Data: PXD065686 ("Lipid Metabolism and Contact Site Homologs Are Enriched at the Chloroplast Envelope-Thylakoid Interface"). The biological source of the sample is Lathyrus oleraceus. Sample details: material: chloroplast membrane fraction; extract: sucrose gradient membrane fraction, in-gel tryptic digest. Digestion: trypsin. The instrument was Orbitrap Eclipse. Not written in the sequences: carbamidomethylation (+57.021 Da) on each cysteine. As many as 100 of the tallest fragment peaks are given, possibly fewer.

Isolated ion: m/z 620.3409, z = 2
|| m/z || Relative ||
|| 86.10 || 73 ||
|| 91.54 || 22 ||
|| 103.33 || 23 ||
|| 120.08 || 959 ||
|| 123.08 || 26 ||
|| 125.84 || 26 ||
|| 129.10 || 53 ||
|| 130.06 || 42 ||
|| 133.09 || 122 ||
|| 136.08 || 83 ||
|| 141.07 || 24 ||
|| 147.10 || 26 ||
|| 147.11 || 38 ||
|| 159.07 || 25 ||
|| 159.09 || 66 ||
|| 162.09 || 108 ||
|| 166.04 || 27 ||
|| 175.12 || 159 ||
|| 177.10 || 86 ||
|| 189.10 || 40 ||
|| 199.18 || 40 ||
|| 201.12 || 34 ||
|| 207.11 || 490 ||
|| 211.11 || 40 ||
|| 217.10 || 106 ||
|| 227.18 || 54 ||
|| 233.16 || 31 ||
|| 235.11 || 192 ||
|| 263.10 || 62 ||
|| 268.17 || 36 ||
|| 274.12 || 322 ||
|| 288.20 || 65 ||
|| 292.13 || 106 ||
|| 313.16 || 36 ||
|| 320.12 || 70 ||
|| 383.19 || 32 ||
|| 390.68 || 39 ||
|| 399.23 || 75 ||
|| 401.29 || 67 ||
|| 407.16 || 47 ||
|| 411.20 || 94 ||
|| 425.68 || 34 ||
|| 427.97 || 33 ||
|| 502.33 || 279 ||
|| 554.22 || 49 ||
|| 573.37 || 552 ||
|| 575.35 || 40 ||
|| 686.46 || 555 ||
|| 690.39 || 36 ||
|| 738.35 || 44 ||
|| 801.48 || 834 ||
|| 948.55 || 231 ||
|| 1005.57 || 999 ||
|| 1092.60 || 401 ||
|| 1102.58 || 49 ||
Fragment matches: {"L/I immonium": 86.10, "F immonium": 120.08, "y1": 175.12, "internal LI-CO": 199.18, "a2": 207.11, "b2-H2O": 217.10, "internal LI": 227.18, "b2": 235.11, "internal FD": 263.10, "b3-H2O": 274.12, "y2": 288.20, "b3": 292.13, "internal GFD": 320.12, "y3": 401.29, "internal SGFD": 407.16, "y4": 502.33, "b5": 554.22, "y5": 573.37, "y6": 686.46, "y7": 801.48, "y8": 948.55, "y9": 1005.57, "y10": 1092.60}
ID: FSGFDLATLIR
ID confidence: 99%
Mods: none; Elemental formula: C58H90N14O16; Precursor mass error: +1.1 ppm; Intensity explained: 82%; Cleavages seen: 10 of 10; Observed mass: 1238.667 Da